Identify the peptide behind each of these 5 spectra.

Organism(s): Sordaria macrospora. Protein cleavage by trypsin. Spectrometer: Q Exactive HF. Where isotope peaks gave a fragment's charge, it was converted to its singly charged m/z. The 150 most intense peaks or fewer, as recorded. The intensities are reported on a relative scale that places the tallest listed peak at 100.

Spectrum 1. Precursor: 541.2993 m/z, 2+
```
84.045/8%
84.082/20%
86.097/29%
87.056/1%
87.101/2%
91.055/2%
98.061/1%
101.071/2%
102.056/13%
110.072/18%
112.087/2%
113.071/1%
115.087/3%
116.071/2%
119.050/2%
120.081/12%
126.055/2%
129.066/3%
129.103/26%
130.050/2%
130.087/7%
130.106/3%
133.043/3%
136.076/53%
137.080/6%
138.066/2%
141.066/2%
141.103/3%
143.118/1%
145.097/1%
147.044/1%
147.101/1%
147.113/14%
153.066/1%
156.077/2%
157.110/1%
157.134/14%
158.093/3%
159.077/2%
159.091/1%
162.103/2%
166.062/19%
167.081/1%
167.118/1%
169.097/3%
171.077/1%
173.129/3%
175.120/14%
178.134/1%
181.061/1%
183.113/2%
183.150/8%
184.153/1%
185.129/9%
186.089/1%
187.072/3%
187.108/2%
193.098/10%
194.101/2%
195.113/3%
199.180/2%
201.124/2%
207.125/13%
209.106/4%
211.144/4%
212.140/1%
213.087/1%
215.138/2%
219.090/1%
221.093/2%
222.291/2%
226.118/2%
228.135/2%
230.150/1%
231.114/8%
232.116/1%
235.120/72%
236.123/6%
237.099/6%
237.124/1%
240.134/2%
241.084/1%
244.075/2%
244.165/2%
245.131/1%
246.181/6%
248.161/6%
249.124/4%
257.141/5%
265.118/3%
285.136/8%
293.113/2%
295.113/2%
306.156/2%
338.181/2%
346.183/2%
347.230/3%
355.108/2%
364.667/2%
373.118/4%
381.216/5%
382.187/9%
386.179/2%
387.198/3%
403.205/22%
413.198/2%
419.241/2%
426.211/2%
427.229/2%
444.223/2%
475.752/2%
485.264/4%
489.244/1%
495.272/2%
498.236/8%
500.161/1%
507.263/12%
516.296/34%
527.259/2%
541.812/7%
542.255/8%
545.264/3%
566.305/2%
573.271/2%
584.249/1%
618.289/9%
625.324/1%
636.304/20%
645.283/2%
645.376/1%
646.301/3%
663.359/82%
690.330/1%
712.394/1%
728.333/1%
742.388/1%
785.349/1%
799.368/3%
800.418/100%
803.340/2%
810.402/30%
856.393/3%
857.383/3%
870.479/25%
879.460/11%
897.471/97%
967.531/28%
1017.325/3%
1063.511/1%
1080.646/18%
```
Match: LAPHFIGGNR - very strong, 99%
Formula: C49H76N16O12; Bond coverage: 7 of 9; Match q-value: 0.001; Source protein: Biotin carboxylase (SMACR_09567, A0A8S8ZG96); Residues whose order the peaks leave open: L1-A2, G8-N9
Peak annotations: [(800.418, "y(7)"), (897.471, "y(8)"), (663.359, "y(6)"), (235.120, "int. PH"), (86.097, "imm. L/I"), (403.205, "y(4)"), (110.072, "imm. H"), (175.120, "y(1)"), (157.134, "a(2)"), (207.125, "int. PH-CO"), (120.081, "imm. F"), (185.129, "b(2)"), (382.187, "int. PHF"), (285.136, "int. HF"), (236.123, "int. PH 13C"), (257.141, "int. HF-CO"), (141.103, "int. AP-CO"), (158.093, "y(1)-NH3"), (169.097, "int. AP"), (306.156, "int. APH"), (495.272, "int. PHFI"), (386.179, "y(4)-NH3"), (228.135, "int. IGG"), (112.087, "imm. R-NH3"), (346.183, "y(3)"), (419.241, "b(4)"), (566.305, "b(5)"), (87.101, "imm. L/I 13C"), (237.124, "int. PH 13C2"), (87.056, "imm. N"), (157.110, "y(1)-H2O"), (167.118, "b(2)-H2O")]

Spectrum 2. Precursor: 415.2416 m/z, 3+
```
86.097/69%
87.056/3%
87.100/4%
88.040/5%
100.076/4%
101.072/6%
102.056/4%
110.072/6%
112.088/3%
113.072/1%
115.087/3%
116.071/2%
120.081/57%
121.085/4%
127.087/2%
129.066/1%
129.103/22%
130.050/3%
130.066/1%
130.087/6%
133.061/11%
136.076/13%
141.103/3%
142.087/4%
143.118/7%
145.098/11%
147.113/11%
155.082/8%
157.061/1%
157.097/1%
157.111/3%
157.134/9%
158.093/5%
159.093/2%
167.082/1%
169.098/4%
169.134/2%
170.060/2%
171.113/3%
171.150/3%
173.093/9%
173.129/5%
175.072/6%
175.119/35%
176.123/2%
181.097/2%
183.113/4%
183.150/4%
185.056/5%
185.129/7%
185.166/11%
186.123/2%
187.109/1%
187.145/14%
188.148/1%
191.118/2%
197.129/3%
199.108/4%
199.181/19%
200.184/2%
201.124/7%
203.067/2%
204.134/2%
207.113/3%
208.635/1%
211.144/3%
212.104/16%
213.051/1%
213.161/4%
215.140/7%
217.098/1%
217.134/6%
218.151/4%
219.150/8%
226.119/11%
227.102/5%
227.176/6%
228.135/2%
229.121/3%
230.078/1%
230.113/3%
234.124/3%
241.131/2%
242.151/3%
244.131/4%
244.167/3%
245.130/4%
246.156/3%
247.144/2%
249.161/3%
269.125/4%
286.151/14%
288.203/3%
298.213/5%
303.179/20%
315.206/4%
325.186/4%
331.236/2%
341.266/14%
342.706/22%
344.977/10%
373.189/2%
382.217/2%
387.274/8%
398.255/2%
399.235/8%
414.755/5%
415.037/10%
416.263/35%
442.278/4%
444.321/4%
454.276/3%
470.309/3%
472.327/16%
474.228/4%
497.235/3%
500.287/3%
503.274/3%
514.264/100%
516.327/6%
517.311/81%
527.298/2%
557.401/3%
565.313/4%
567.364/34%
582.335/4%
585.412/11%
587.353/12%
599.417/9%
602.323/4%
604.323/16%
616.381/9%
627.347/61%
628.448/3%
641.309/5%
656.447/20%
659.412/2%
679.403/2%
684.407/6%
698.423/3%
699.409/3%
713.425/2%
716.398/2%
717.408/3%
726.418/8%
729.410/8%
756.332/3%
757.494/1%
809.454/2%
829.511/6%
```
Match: REIDLVTLQR with an M+1 precursor - very strong, 99%
Formula: C53H95N17O17; Bond coverage: 8 of 9; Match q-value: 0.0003; Source protein: BCAS2 protein (SMACR_03234, A0A8S8ZWN6); Residues whose order the peaks leave open: R1-E2
Peak annotations: [(514.264, "b(4)"), (517.311, "y(4)"), (86.097, "imm. L/I"), (627.347, "b(5)"), (175.119, "y(1)"), (303.179, "y(2)"), (286.151, "b(2)"), (616.381, "y(5)"), (399.235, "b(3)"), (726.418, "b(6)"), (101.072, "imm. Q"), (88.040, "imm. D"), (158.093, "y(1)-NH3"), (269.125, "b(2)-NH3"), (102.056, "imm. E"), (87.100, "imm. L/I 13C"), (497.235, "b(4)-NH3"), (698.423, "a(6)"), (500.287, "y(4)-NH3"), (112.088, "imm. R-NH3"), (157.111, "y(1)-H2O"), (176.123, "y(1) 13C"), (398.255, "y(3)-H2O"), (809.454, "b(7)-H2O"), (191.118, "b(3)-H2O++"), (208.635, "y(3)++")]

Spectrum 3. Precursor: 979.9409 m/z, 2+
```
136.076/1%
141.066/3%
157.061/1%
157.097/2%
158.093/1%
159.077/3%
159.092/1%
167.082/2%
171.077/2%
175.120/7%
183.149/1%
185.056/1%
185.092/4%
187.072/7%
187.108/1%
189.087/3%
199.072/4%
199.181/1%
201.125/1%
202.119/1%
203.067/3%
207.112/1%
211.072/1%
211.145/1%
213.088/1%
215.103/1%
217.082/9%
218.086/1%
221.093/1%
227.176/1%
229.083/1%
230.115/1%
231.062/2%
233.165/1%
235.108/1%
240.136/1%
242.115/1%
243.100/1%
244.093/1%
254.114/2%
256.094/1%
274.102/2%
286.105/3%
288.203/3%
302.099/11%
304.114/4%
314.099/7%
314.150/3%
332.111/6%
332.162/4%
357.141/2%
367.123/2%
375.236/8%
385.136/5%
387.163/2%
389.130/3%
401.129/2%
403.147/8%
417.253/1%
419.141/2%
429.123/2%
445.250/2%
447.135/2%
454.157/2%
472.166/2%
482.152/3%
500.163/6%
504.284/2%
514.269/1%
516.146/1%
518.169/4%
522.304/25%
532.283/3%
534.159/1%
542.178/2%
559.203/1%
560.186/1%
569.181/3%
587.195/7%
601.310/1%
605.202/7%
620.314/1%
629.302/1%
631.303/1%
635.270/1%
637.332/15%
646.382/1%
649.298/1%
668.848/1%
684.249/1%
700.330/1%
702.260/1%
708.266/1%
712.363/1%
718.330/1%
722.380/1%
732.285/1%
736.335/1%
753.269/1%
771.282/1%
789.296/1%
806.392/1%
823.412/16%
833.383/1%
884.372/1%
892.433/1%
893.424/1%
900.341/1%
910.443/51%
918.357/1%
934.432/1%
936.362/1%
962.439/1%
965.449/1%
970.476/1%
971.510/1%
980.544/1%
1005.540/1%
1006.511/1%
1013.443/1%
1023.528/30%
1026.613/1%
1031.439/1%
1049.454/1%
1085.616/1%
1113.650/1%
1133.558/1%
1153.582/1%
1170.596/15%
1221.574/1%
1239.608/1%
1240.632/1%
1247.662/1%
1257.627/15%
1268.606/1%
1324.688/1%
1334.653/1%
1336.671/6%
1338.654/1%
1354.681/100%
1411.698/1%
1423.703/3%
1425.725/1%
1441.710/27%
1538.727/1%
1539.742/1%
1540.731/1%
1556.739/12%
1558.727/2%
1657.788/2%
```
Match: ADDTDSPSFLSWDFSLR - very strong, 99%
Formula: C87H123N21O31; Bond coverage: 15 of 16; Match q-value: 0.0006; Source protein: Biotin carboxylase (SMACR_09567, A0A8S8ZG96); Residues whose order the peaks leave open: A1-D2
Peak annotations: [(1354.681, "y(11)"), (910.443, "y(7)"), (1023.528, "y(8)"), (1441.710, "y(12)"), (522.304, "y(4)"), (823.412, "y(6)"), (1257.627, "y(10)"), (1170.596, "y(9)"), (637.332, "y(5)"), (1556.739, "y(13)"), (302.099, "b(3)"), (217.082, "int. DT"), (403.147, "b(4)"), (375.236, "y(3)"), (587.195, "b(6)-H2O"), (605.202, "b(6)"), (175.120, "y(1)"), (314.099, "int. DDT-H2O"), (187.072, "b(2)"), (332.111, "int. DDT"), (500.163, "b(5)-H2O"), (1336.671, "y(11)-H2O"), (385.136, "b(4)-H2O"), (518.169, "b(5)"), (332.162, "int. PSF"), (185.092, "int. SP"), (199.072, "int. DT-H2O"), (304.114, "int. TDS"), (203.067, "int. DS"), (314.150, "int. PSF-H2O"), (159.077, "a(2)"), (1423.703, "y(12)-H2O"), (288.203, "y(2)"), (189.087, "int. DT-CO"), (286.105, "int. TDS-H2O"), (231.062, "int. DD"), (447.135, "int. DDTD"), (1657.788, "y(14)"), (419.141, "int. DTDS"), (167.082, "int. SP-H2O"), (157.097, "int. SP-CO"), (274.102, "a(3)"), (1049.454, "b(10)"), (1031.439, "b(10)-H2O"), (892.433, "y(7)-H2O"), (936.362, "b(9)"), (185.056, "int. DS-H2O"), (918.357, "b(9)-H2O"), (1538.727, "y(13)-H2O"), (893.424, "y(7)-NH3"), (201.125, "int. LS"), (789.296, "b(8)"), (684.249, "b(7)-H2O"), (771.282, "b(8)-H2O"), (158.093, "y(1)-NH3"), (159.092, "imm. W"), (1539.742, "y(13)-H2O 13C"), (235.108, "int. SF"), (1239.608, "y(10)-H2O"), (702.260, "b(7)"), (218.086, "int. DT 13C"), (806.392, "y(6)-NH3"), (207.112, "int. SF-CO")]

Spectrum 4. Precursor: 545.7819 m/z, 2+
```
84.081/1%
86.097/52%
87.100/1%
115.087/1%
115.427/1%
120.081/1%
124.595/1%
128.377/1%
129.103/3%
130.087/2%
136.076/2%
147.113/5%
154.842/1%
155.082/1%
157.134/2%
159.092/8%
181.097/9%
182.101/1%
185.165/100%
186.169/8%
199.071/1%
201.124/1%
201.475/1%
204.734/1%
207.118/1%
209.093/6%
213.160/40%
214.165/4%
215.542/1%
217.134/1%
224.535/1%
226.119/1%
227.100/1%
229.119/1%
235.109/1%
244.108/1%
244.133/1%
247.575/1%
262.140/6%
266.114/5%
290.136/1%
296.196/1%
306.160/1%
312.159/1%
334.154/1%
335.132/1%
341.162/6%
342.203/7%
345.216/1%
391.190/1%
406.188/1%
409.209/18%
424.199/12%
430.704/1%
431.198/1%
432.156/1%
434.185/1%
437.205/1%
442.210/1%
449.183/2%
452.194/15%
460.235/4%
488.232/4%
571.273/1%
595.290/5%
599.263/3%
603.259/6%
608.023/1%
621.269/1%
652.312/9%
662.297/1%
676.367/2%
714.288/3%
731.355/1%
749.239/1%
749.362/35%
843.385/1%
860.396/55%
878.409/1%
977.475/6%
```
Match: LVT[Formyl]PGWFDK - strong, 90%
Formula: C53H75N11O14; Bond coverage: 8 of 8; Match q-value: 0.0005; Source protein: Uncharacterized protein (SMACR_01282, A0A8S8ZXI4); Residues whose order the peaks leave open: none
Peak annotations: [(185.165, "a(2)"), (860.396, "y(7)-H2O"), (86.097, "imm. L/I"), (213.160, "b(2)"), (749.362, "y(6)"), (409.209, "y(3)"), (652.312, "y(5)"), (186.169, "a(2) 13C"), (159.092, "imm. W"), (342.203, "b(3)"), (977.475, "y(8)"), (262.140, "y(2)"), (603.259, "int. PGWFD"), (341.162, "int. PGW"), (147.113, "y(1)"), (595.290, "y(4)"), (214.165, "b(2) 13C"), (488.232, "int. PGWF"), (129.103, "y(1)-H2O"), (130.087, "y(1)-NH3"), (449.183, "int. WFD"), (87.100, "imm. L/I 13C"), (201.124, "int. VT[Formyl]-CO"), (244.108, "int. GW"), (430.704, "y(7)-H2O++"), (731.355, "y(6)-H2O"), (84.081, "imm. K-NH3"), (120.081, "imm. F"), (229.119, "int. VT[Formyl]"), (431.198, "y(7)-NH3++"), (306.160, "int. WF-CO"), (878.409, "y(7)"), (155.082, "int. PG"), (334.154, "int. WF")]

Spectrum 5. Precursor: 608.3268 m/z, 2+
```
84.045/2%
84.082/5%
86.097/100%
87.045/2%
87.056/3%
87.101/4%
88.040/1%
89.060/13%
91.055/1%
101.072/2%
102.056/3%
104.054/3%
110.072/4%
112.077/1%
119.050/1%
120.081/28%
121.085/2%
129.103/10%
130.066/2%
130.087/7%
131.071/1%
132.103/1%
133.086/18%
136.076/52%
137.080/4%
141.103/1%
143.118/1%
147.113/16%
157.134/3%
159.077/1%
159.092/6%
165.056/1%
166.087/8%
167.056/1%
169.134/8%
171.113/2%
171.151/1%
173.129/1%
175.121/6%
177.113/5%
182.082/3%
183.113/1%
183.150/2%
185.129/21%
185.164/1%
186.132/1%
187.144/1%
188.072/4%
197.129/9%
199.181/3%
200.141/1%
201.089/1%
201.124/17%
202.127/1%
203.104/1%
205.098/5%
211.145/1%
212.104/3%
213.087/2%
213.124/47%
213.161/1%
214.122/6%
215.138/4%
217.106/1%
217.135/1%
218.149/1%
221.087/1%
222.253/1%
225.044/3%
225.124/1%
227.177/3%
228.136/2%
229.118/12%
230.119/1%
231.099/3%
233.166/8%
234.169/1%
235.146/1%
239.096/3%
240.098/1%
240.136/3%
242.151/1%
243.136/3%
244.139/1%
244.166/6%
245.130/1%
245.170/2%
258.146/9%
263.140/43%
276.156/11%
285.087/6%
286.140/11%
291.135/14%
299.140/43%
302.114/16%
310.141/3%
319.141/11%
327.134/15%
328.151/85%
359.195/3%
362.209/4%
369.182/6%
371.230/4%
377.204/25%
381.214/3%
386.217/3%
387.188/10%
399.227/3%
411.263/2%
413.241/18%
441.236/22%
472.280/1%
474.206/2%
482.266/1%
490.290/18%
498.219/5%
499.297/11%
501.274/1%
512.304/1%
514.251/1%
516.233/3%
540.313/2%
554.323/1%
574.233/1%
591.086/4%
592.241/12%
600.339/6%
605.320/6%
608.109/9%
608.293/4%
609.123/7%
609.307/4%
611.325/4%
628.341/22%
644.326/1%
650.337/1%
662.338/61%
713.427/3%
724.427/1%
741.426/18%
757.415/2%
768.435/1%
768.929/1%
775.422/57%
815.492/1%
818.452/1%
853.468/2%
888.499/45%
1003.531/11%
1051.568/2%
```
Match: [Formyl]-AIDILGDITEK - strong, 85%
Formula: C53H90N12O20; Bond coverage: 9 of 10; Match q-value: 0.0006; Source protein: Malate dehydrogenase (SMACR_07106, A0A8S8ZPP0); Residues whose order the peaks leave open: A1-I2
Peak annotations: [(86.097, "imm. L/I"), (328.151, "b(3)"), (662.338, "y(6)"), (775.422, "y(7)"), (213.124, "b(2)"), (888.499, "y(8)"), (377.204, "y(3)"), (441.236, "b(4)"), (185.129, "a(2)"), (490.290, "y(4)"), (413.241, "a(4)"), (201.124, "int. ID-CO"), (147.113, "y(1)"), (229.118, "int. ID"), (286.140, "int. LGD"), (276.156, "y(2)"), (1003.531, "y(9)"), (387.188, "int. GDIT"), (129.103, "y(1)-H2O"), (258.146, "y(2)-H2O"), (197.129, "int. IT-H2O"), (130.087, "y(1)-NH3"), (605.320, "y(5)"), (84.082, "imm. K-NH3"), (87.101, "imm. L/I 13C"), (215.138, "int. IT"), (199.181, "int. IL-CO"), (310.141, "b(3)-H2O"), (102.056, "imm. E"), (359.195, "y(3)-H2O"), (231.099, "int. TE"), (399.227, "int. DILG"), (227.177, "int. IL"), (84.045, "imm. E-H2O"), (171.113, "int. LG"), (757.415, "y(7)-H2O"), (213.087, "int. TE-H2O"), (554.323, "b(5)"), (472.280, "y(4)-H2O"), (143.118, "int. LG-CO"), (230.119, "int. ID 13C"), (202.127, "int. ID-CO 13C"), (644.326, "y(6)-H2O"), (88.040, "imm. D"), (186.132, "a(2) 13C"), (203.104, "int. TE-CO"), (187.144, "int. IT-CO")]